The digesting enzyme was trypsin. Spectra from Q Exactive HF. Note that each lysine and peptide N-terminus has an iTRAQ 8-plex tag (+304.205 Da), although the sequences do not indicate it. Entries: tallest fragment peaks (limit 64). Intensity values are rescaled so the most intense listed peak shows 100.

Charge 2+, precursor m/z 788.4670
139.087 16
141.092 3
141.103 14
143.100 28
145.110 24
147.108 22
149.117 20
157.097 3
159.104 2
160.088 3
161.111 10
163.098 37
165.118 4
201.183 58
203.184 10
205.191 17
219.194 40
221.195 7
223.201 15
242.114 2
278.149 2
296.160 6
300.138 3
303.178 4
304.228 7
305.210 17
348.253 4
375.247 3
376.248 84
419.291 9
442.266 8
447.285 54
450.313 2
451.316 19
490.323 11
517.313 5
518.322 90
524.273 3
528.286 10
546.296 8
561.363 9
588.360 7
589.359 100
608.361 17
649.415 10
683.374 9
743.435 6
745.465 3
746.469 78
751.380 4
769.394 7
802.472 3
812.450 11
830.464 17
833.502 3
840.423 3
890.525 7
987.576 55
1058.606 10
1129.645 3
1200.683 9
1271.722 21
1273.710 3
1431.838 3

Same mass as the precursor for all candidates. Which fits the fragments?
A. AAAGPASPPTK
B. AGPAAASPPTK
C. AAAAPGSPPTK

C
Matched fragment ions of the b and y series: 12 for A, 8 for B and 15 for C.

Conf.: 0.99
Peak assignments:
451.316 y1
649.415 y3
746.469 y4
833.502 y5
890.525 y6
987.576 y7
1058.606 y8
1129.645 y9
1200.683 y10
376.248 b1
447.285 b2
518.322 b3
589.359 b4
743.435 b6
830.464 b7
812.450 b7-18
348.253 a1
419.291 a2
490.323 a3
561.363 a4
802.472 a7
242.114 PGS internal
278.149 PPT-18 internal
296.160 PPT internal
305.210 whole tag